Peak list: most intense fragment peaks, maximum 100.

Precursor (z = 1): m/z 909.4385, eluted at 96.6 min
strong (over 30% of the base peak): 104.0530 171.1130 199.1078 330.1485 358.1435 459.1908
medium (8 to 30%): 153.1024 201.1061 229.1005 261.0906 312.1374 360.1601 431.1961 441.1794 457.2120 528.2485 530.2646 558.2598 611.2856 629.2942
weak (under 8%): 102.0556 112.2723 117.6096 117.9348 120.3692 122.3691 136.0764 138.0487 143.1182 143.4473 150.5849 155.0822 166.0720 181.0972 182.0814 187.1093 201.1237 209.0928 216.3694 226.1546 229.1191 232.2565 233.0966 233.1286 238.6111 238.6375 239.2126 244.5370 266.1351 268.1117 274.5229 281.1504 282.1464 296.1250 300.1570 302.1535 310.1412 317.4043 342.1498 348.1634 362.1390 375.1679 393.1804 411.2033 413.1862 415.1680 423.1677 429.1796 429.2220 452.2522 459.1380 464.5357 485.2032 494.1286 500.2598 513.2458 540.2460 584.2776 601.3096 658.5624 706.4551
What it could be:
* TPMEVAVY, 0.98
Mods: none
Elemental formula: C41H64N8O13S
Calculated monoisotopic mass: 908.4314 Da
Precursor mass error: -0.1 ppm
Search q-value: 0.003
Source protein: TSC22 domain family protein 3 (TSC22D3, Q99576)
Location: 8-15
Observed mass: 908.431 Da
Peak annotations: immonium E at 102.0556, immonium M at 104.0530, immonium Y at 136.0764, a2 at 171.1130, y1 at 182.0814, b2 at 199.1078, int PM-CO at 201.1061, int EV-CO at 201.1237, int PM at 229.1005, int EV at 229.1191, int ME-CO at 233.0966, int ME at 261.0906, y2 at 281.1504, int EVA-H2O at 282.1464, int EVA at 300.1570, a3 at 302.1535, b3 at 330.1485, int MEV-H2O at 342.1498, int PME at 358.1435, int MEV at 360.1601, a4 at 431.1961, b4-H2O at 441.1794, int PMEV at 457.2120, b4 at 459.1908, int PMEVA at 528.2485, a5 at 530.2646, b5-H2O at 540.2460, b5 at 558.2598, b6-H2O at 611.2856, b6 at 629.2942

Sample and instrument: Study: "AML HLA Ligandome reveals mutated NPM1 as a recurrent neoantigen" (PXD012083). Species: Homo sapiens. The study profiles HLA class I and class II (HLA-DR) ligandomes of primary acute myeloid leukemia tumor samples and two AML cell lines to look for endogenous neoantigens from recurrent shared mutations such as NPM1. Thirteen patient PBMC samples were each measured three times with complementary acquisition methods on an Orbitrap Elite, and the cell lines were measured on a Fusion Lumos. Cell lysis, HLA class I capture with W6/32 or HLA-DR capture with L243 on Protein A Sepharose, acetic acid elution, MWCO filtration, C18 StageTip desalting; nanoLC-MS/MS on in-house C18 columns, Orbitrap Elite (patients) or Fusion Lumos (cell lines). Recorded for this sample: material: peripheral blood mononuclear cells; clinical group: acute myeloid leukemia; extract: HLA-bound peptides (immunoprecipitation). Peptides analyzed as is, no protease digest. Fragmentation was done with HCD.